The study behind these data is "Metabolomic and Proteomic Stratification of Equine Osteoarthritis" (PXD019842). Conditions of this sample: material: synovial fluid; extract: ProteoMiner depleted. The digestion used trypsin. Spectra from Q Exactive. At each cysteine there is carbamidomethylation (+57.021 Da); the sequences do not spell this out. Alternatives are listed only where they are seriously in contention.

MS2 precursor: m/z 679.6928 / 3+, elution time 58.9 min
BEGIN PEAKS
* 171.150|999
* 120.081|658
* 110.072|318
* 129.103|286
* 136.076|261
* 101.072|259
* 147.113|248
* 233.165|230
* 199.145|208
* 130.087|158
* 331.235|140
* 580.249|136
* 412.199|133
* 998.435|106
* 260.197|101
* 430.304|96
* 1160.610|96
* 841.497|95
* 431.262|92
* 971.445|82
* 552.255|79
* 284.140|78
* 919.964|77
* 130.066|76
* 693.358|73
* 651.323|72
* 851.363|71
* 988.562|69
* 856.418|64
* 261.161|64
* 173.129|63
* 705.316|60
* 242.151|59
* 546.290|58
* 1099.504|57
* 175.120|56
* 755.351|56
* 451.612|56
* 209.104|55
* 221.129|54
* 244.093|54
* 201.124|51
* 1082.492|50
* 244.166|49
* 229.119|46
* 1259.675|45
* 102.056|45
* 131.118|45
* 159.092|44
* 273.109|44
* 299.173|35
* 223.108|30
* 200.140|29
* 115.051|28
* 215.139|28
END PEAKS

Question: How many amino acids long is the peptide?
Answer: A total of 19 residues.

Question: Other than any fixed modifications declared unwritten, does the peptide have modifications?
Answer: Modifications to report: none.

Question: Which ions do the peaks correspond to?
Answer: 101.072 imm. Q, 102.056 imm. E, 110.072 imm. H, 115.051 internal-GG, 120.081 imm. F, 129.103 y1-H2O, 130.087 y1-NH3, 147.113 y1, 159.092 imm. W, 171.150 a2, 199.145 b2, 209.104 internal-AH, 260.197 y2, 284.140 internal-PW, 299.173 internal-QVA, 331.235 y3, 412.199 internal-PWQ, 430.304 y4, 841.497 y7, 919.964 y17^2+, 988.562 y8, 1160.610 y10, 1259.675 y11

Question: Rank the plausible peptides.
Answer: VVGGQEAHVGDFPWQVAIK
How sure: 99%
Other candidates: none close

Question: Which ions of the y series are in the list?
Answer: y1, y2, y3, y4, y7, y8, y10, y11 and y17.

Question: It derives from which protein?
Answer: Complement factor I (CFI, A0A9L0RE17), residues 428 to 446.